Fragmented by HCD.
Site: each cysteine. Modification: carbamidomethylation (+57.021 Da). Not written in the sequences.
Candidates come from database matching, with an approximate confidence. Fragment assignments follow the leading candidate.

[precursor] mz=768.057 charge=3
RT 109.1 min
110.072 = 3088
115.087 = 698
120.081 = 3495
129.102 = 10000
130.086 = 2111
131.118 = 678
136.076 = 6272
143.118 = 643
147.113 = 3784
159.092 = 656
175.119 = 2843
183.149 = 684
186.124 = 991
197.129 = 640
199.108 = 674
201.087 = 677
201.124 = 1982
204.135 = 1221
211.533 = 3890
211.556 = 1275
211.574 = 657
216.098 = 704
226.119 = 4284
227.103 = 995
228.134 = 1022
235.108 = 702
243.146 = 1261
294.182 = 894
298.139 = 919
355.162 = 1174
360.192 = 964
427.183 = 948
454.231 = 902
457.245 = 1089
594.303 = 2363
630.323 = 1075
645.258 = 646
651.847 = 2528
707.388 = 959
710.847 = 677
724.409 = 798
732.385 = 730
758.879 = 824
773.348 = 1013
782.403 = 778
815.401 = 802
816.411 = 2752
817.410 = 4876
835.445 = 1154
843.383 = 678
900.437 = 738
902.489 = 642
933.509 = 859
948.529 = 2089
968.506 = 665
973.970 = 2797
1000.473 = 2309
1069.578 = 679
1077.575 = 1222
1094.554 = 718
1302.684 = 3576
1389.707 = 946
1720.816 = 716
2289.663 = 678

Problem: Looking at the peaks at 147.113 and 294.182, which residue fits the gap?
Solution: A residue mass of 147.068, that of phenylalanine (F), matches the observed gap of 147.069.

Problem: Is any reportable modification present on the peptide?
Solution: Modifications to report: none.

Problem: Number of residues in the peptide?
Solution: Residue count: 19.

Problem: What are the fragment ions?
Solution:
147.11  y1 +K
294.18  y2 +F
457.25  y3 +Y
594.30  y4 +H
707.39  y5 +L
835.45  y6 +Q
948.53  y7 +L
1077.58  y8 +E
1302.68  y10 +PQ
651.85  y10++
1389.71  y11 +S
973.97  y16++
228.13  b2 +IN
782.40  b7
1000.47  b9 +MS
129.10  y1-H2O
130.09  y1-NH3
199.11  internal-PE-CO
201.09  internal-EA
226.12  internal-PQ
227.10  internal-PE
243.15  internal-NK
298.14  internal-PEA
355.16  internal-PQE
427.18  internal-PEAE
645.26  internal-PEAEMS
110.07  immonium H
120.08  immonium F
136.08  immonium Y

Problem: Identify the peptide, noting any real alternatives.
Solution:
* INKPEAEMSPQELQLHYFK (high)

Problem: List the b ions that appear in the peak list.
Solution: b2, b7 and b9.

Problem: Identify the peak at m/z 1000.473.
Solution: m/z 1000.473 is identified as b9, representing the first 9 residues (INKPEAEMS), charge 1+.